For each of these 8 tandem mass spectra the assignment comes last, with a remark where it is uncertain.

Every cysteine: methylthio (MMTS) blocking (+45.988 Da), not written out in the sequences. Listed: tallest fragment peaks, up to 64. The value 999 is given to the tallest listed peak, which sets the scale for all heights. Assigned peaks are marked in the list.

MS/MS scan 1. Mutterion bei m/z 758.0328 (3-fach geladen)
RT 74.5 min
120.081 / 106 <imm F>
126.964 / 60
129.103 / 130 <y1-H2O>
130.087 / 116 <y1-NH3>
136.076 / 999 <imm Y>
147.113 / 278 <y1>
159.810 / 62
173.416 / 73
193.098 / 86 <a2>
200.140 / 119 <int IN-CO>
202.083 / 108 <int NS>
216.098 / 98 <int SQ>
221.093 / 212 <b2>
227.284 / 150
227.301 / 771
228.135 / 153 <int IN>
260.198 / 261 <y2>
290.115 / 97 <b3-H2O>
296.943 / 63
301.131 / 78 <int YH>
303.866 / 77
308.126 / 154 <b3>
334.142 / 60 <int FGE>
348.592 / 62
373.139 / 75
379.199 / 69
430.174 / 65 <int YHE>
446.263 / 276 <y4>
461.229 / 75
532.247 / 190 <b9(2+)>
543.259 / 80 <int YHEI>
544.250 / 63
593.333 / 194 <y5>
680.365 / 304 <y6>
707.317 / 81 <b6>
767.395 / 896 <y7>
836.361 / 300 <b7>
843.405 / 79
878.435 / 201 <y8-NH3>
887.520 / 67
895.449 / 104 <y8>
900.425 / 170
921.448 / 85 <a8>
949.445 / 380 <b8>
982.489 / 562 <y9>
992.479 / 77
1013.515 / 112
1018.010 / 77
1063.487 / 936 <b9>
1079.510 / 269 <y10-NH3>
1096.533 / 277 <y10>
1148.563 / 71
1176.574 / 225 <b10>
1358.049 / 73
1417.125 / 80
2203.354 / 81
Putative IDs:
#1 YGSVYHEININSQSSFGELK, probability 99%
PTMs: none
Chemical formula: C101H150N26O34
Matched intensity: 77%
Backbone bonds with an ion: 15 of 19
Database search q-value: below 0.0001

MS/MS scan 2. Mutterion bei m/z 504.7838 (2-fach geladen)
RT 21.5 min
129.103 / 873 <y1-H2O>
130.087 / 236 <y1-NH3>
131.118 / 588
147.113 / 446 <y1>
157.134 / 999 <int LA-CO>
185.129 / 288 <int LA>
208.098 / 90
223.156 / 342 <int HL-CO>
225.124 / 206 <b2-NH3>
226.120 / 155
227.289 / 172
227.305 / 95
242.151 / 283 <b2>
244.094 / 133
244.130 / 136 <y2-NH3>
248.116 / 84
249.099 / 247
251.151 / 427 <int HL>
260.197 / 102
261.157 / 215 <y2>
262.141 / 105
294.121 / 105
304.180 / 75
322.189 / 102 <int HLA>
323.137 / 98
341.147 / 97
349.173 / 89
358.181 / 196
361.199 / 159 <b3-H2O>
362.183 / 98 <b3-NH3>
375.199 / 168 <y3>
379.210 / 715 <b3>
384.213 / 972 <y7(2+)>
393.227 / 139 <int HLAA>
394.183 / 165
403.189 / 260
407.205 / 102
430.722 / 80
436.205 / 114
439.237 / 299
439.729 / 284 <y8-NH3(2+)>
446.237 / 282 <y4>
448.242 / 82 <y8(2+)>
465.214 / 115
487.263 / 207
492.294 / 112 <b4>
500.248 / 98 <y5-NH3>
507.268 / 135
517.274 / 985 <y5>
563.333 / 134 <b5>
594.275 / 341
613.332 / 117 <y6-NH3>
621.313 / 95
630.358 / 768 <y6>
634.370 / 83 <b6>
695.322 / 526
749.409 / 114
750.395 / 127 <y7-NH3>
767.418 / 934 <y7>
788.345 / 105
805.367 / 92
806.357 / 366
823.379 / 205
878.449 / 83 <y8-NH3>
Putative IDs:
#1 LQHLAANNK, probability 99%
PTMs: none
Chemical formula: C43H73N15O13
Matched intensity: 65%
Backbone bonds with an ion: 8 of 8
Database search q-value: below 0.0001

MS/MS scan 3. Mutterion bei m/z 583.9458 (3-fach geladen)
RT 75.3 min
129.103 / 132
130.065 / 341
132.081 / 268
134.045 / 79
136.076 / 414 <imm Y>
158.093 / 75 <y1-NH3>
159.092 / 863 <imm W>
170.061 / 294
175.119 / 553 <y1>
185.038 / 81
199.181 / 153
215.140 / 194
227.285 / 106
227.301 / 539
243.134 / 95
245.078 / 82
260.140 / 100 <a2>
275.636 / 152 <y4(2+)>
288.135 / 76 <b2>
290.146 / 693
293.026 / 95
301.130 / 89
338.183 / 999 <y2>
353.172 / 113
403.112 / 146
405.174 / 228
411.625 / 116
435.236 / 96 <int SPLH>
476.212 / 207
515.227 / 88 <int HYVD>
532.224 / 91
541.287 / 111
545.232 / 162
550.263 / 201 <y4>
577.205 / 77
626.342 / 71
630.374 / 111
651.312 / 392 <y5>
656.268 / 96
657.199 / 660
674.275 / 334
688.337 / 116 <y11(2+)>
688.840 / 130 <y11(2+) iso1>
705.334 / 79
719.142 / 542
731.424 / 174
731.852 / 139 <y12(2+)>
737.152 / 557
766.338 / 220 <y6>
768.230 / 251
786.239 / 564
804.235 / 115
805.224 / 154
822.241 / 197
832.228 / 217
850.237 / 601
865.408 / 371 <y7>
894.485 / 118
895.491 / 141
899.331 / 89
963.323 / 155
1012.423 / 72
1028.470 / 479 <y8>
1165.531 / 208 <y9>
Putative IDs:
#1 WTSPLHYVDTPDYR, probability 99%
PTMs: none
Chemical formula: C81H112N20O24
Matched intensity: 37%
Backbone bonds with an ion: 10 of 13
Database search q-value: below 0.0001

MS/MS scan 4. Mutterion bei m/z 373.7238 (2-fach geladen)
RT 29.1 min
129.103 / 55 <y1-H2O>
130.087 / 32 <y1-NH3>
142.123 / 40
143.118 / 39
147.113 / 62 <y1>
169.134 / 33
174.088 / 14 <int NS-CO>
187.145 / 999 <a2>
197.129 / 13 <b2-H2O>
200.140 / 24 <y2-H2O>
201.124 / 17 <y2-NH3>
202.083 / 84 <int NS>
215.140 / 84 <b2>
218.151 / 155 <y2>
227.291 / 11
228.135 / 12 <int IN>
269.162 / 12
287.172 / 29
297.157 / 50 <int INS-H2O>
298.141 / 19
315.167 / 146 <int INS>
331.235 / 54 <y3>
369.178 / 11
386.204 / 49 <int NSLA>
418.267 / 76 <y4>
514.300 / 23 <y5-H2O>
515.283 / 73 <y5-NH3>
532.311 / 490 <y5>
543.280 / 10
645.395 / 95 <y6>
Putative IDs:
#1 TINSLAK, probability 70%
#2 TLNSLAK, probability 25%
Mass alone cannot separate the I and L versions.

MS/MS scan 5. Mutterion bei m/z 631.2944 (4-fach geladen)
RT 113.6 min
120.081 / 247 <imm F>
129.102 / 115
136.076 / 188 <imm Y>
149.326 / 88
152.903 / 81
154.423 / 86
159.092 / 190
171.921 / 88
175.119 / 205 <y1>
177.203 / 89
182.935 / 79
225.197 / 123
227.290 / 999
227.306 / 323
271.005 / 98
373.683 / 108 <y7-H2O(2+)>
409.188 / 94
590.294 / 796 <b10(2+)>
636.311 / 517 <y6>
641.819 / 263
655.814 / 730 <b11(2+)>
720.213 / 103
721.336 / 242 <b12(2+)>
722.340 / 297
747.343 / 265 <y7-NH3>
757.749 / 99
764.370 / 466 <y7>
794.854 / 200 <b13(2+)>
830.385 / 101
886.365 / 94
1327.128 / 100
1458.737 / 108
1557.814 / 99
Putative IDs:
#1 HLDTLHEYLGMMM[Oxidation]AVQGAFADR, probability 85%
PTMs: oxidation on M13
Chemical formula: C109H168N30O33S3
Matched intensity: 52%
Backbone bonds with an ion: 7 of 21
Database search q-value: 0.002
Organism: Arabidopsis thaliana

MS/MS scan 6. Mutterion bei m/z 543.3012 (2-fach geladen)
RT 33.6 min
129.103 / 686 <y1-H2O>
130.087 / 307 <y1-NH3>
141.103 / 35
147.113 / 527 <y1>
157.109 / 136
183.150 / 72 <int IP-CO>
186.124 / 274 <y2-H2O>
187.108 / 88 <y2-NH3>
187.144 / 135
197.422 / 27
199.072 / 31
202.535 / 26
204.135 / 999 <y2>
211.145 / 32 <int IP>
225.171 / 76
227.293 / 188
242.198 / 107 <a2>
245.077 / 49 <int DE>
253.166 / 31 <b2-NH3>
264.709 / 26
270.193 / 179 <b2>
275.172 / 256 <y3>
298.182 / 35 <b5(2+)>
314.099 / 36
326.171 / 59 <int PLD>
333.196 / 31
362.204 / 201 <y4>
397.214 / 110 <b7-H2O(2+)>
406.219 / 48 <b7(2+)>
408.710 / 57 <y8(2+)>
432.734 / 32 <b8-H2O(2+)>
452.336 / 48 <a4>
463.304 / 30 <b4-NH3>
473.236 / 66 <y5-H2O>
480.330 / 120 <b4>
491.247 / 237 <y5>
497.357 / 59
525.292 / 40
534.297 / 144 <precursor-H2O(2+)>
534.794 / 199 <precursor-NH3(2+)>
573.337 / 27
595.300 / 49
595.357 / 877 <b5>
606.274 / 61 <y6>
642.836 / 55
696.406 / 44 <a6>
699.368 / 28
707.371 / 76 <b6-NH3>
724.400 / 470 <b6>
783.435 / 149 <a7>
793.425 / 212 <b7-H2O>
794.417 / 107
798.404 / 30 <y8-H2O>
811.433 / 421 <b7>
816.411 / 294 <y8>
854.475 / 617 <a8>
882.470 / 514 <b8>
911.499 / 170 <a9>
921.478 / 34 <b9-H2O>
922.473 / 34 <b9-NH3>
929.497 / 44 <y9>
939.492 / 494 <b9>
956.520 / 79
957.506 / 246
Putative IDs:
#1 RIPLDESAGK, probability 99%
PTMs: none
Chemical formula: C46H80N14O16
Matched intensity: 87%
Backbone bonds with an ion: 8 of 9
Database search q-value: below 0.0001

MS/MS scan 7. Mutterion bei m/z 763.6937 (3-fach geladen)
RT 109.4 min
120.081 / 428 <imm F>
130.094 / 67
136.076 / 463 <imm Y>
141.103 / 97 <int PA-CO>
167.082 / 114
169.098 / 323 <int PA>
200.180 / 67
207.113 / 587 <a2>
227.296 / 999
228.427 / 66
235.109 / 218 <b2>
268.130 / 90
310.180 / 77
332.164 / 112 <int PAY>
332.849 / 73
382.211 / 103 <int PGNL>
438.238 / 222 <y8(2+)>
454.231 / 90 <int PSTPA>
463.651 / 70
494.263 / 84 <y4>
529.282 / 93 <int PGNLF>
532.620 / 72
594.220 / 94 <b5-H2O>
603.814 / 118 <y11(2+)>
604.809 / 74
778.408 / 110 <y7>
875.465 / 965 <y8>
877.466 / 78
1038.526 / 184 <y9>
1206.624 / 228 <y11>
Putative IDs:
#1 SFFDDSVPSTPAYPGNLFAEK, probability 90%
PTMs: none
Chemical formula: C106H149N23O34
Matched intensity: 71%
Backbone bonds with an ion: 6 of 20
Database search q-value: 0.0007

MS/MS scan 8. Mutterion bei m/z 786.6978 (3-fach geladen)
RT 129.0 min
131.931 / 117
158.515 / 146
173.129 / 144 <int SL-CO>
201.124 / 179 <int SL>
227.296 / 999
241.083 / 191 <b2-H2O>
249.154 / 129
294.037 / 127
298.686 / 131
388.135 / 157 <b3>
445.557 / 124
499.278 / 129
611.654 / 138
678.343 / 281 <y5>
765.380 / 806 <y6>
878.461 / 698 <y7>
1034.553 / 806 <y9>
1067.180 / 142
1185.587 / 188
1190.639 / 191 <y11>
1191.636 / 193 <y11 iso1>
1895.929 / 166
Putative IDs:
#1 EEEVSSSLCSAGVGVISCIIQR, probability 90%
PTMs: only the fixed ones
Chemical formula: C95H164N26O35S4
Matched intensity: 59%
Backbone bonds with an ion: 6 of 21
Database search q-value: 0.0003

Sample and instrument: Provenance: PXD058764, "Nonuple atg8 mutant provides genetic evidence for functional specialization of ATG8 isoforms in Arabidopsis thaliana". The sample was sourced from Arabidopsis thaliana. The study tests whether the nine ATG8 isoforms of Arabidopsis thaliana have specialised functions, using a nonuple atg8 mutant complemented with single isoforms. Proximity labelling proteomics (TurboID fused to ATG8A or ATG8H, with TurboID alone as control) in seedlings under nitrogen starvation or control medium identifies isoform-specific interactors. Experimental condition: strain: Col-0; material: seedlings, 7-day-old; extract: streptavidin pull-down of biotinylated proteins, on-bead trypsin digest. Digestion enzyme: trypsin. Tandem mass spectra were obtained on Orbitrap Exploris 480 by means of HCD fragmentation.